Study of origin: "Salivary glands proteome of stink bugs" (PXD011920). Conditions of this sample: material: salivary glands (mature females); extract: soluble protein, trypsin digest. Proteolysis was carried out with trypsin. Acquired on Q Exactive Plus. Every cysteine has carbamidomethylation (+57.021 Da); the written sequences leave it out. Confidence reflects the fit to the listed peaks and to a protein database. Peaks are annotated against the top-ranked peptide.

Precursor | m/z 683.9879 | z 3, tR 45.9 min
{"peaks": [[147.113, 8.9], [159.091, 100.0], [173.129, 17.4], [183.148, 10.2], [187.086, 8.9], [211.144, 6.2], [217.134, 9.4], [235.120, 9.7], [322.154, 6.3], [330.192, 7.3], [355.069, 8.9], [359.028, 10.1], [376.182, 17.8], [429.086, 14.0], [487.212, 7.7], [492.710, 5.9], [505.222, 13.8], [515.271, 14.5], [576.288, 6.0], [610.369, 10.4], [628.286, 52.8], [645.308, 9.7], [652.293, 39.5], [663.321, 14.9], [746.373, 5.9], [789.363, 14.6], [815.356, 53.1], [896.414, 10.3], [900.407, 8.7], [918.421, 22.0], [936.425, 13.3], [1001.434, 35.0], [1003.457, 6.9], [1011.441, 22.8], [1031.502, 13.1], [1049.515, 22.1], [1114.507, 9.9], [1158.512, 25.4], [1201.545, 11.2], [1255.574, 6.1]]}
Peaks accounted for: 159.091 [immonium W]; 815.356 [y6]; 652.293 [y5]; 1001.434 [y7]; 1049.515 [b9]; 918.421 [b8-H2O]; 376.182 [y3]; 663.321 [b6]; 505.222 [y4]; 936.425 [b8]; 1031.502 [b9-H2O]; 1201.545 [y9]; 183.148 [PL-CO internal]; 1114.507 [y8]; 645.308 [b6-H2O]; 235.120 [b2]; 147.113 [y1]; 487.212 [y4-H2O]; 330.192 [b3-H2O]; 211.144 [PL internal]; 576.288 [b5]; 492.710 [y7-NH3++]
Peptide candidates: {"HPLNNSWSLWYFENDK": 0.99}
Modifications: none
Chemical formula: C96H128N24O27
Mass error: +1.8 ppm
Explained intensity: 63%
Cleavages seen: 11 of 15
Precursor neutral mass: 2048.942 Da
Stretches of unproven order: H1-P2, L3-N5, N14-D15